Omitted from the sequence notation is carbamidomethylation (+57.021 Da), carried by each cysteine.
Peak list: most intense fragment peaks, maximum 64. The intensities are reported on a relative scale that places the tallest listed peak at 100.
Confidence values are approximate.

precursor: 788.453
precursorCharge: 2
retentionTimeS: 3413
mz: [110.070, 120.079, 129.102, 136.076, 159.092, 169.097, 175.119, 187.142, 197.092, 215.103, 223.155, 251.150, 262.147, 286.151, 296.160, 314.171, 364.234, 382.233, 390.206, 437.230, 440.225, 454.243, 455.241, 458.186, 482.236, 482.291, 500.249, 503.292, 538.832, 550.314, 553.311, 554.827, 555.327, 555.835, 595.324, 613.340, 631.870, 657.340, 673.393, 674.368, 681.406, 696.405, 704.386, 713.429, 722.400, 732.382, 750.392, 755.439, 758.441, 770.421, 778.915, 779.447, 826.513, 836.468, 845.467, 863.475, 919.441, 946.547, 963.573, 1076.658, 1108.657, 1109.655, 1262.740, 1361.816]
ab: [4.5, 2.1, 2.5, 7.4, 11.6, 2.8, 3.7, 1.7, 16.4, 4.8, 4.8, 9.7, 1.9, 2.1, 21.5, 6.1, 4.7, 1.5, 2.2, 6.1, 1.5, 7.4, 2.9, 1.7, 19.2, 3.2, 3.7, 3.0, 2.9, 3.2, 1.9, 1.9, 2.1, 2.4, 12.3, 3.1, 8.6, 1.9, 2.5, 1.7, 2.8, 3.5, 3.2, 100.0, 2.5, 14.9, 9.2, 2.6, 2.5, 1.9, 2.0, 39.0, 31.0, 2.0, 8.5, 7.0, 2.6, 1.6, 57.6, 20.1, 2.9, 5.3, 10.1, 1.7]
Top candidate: [Acetyl]-TAVWLHIPILQSR (secure)
Modified residues: acetylation on the N-terminus; Chemical formula: C74H118N20O18; Calculated monoisotopic mass: 1574.8933 Da; Cleavages seen: 10 of 12; Protein: Nucleoside diphosphate-linked moiety X motif 6 (NUDT6, P53370); Organism: Homo sapiens; Residues the ladder does not order: T1-A2, P8-I9
Peak assignments: y(6) at 713.429 | y(8) at 963.573 | prec-18^2 at 779.447 | y(7) at 826.513 | b(3)-18 at 296.160 | y(9) at 1076.658 | b(4)-18 at 482.236 | b(2)-18 at 197.092 | b(6)-18 at 732.382 | b(5)-18 at 595.324 | immonium W at 159.092 | y(10) at 1262.740 | int. LH at 251.150 | b(6) at 750.392 | y(10)^2 at 631.870 | b(7)-18 at 845.467 | b(7) at 863.475 | int. WLH at 437.230 | b(3) at 314.171 | int. LH-28 at 223.155 | b(2) at 215.103 | int. LHI at 364.234 | immonium H at 110.070 | y(1) at 175.119 | b(4) at 500.249 | y(6)-17 at 696.405 | int. WLHI at 550.314 | y(8)^2 at 482.291 | b(5) at 613.340 | y(4) at 503.292 | y(9)^2 at 538.832 | y(11)^2 at 681.406 | a(6) at 722.400 | y(3) at 390.206 | y(2) at 262.147 | y(11) at 1361.816 | y(8)-17 at 946.547

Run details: In terms of species, the sample is from Homo sapiens. Protease for the digest: trypsin. The spectra were recorded with HCD fragmentation.